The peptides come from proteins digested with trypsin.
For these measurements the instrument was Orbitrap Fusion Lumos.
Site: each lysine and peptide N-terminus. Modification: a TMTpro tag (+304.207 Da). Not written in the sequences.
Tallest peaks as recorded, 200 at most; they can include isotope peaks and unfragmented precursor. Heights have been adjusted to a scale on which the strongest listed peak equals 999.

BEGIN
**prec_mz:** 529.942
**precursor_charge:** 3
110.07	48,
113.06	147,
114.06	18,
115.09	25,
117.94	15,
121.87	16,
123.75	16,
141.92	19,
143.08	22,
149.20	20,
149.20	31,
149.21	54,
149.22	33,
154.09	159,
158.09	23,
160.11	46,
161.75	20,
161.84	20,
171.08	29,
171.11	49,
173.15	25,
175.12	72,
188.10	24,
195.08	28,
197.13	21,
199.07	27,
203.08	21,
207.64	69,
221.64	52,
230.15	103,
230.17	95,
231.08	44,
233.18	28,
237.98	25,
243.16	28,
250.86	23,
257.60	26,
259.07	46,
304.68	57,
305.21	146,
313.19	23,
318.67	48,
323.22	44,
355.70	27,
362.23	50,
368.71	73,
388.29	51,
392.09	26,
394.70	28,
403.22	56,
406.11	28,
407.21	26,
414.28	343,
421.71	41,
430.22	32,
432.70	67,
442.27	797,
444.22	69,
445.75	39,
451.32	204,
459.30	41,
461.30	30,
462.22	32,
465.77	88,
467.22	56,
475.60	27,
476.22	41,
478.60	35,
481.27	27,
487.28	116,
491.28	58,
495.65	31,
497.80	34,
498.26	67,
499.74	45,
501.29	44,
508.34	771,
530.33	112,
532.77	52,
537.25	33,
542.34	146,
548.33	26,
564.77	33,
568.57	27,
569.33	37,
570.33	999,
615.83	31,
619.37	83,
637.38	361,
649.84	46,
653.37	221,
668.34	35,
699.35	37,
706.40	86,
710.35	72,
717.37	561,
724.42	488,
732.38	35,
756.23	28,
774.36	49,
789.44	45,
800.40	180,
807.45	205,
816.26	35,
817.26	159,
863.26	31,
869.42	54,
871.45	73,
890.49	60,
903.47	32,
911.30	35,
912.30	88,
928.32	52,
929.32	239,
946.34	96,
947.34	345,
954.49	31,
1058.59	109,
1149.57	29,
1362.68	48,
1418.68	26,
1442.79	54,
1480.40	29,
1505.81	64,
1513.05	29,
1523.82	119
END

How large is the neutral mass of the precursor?
1586.804 Da, which is the difference m/z − 1.00728 multiplied by 3.

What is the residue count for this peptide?
8 residues in total.

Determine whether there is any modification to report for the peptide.
Yes. On the peptide: oxidation on M3 and oxidation on M4.

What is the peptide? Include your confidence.
HQM(ox)M(ox)SEGK [firm]

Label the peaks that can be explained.
110.07 immonium H; 221.64 b1^2; 305.21 tag ion; 414.28 a1; 432.70 b4^2; 442.27 b1; 451.32 y1; 467.22 b5-18^2; 476.22 b5^2; 508.34 y2; 542.34 a2; 564.77 y7-18^2; 570.33 b2; 619.37 y3-18; 637.38 y3; 653.37 b3-64; 699.35 b3-18; 706.40 y4-18; 717.37 b3; 724.42 y4; 800.40 b4-64; 807.45 y5-64; 871.45 y5; 954.49 y6-64

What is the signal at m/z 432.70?
mz=432.70; ion=b4^2; description=the first 4 residues (HQMM), charge 2+

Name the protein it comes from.
Titin (Ttn, A2ASS6), residues 14746 to 14753.